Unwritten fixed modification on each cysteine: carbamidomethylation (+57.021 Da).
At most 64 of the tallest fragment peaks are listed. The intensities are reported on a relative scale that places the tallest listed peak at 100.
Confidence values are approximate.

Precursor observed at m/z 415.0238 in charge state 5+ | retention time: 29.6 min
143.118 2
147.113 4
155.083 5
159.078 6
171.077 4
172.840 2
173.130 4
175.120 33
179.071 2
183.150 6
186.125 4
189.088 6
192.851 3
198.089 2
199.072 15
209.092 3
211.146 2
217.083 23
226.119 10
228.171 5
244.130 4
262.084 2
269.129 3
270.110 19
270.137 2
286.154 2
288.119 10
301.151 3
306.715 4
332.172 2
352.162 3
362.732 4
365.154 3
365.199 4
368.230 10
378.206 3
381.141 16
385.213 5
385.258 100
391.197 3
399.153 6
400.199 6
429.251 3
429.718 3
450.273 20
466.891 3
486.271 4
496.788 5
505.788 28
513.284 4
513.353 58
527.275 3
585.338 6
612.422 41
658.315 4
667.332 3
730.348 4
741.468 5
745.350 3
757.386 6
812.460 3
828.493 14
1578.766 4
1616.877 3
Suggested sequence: DKGKDNVESAQASEVKPLR - firm
Elemental formula: C86H147N27O32 | Calculated mass: 2070.0705 Da | Explained intensity: 76% | Cleavages seen: 12 of 18 | Stretches of unproven order: D1-K2, D5-N6, E8-Q11, P17-L18
Fragment annotation: 385.258 -> y3, 513.353 -> y4, 612.422 -> y5, 175.120 -> y1, 505.788 -> y9-NH3++, 217.083 -> internal ES, 450.273 -> y8++, 270.110 -> internal ESA-H2O, 199.072 -> internal ES-H2O, 828.493 -> y7, 368.230 -> y3-NH3, 288.119 -> internal ESA, 226.119 -> b2-H2O, 189.088 -> internal ES-CO, 159.078 -> internal SA, 183.150 -> internal PL-CO, 757.386 -> b7, 741.468 -> y6, 228.171 -> internal VK, 244.130 -> b2, 658.315 -> b6, 306.715 -> y5++, 730.348 -> b14++, 186.125 -> internal KG, 429.251 -> b4, 301.151 -> b3, 211.146 -> internal PL

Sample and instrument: Sample origin: Homo sapiens. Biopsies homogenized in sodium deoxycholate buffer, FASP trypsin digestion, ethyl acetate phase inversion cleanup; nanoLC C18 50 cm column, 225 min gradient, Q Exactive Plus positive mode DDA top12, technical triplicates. Protease for the digest: trypsin. Precursors were fragmented using HCD.